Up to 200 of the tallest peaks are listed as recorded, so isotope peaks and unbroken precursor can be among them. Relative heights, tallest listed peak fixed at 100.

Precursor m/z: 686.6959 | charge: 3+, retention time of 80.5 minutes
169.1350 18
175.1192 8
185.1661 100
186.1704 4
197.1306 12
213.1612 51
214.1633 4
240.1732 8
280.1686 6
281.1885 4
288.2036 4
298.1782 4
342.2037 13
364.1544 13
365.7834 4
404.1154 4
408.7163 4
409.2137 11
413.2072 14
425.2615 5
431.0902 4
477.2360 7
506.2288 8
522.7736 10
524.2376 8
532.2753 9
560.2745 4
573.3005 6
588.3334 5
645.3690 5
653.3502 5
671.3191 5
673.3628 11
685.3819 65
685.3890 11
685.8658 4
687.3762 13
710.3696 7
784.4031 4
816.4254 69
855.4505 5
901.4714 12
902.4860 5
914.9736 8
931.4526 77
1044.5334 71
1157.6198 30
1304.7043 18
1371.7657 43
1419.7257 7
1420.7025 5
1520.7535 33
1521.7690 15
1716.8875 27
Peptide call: LVEPVTDFLLDMPYHIR 99%
Molecular formula: C96H148N22O26S
Bonds covered: 13 of 16
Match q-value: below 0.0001
Protein: Platelet-derived growth factor receptor beta (PDGFRB, P09619)
Position in protein: 257-273
Species: Homo sapiens
Residues whose order the peaks leave open: L1-V2, P4-V5, M12-P13
Peak annotations:
169.1350	int. PV-CO
175.1192	y1
185.1661	a2
186.1704	a2 isotope
197.1306	int. PV
213.1612	b2
214.1633	b2 isotope
280.1686	int. PVT-H2O
288.2036	y2
298.1782	int. PVT
342.2037	b3
364.1544	int. TDF
408.7163	y6^2+
413.2072	int. PVTD
425.2615	y3
477.2360	int. TDFL
522.7736	y8^2+
560.2745	int. PVTDF
588.3334	y4
673.3628	int. PVTDFL
710.3696	y11^2+
816.4254	y6
901.4714	b8
914.9736	y15-NH3^2+
931.4526	y7
1044.5334	y8
1157.6198	y9
1304.7043	y10
1419.7257	y11
1520.7535	y12
1521.7690	y12 isotope
1716.8875	y14

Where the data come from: Sampled organism(s): Homo sapiens. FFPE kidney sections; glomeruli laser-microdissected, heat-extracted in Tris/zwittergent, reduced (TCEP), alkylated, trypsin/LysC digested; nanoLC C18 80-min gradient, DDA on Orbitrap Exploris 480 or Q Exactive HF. Sample details: material: laser-microdissected glomeruli (FFPE kidney biopsy); clinical group: C3 glomerulonephritis. Digestion enzyme: trypsin.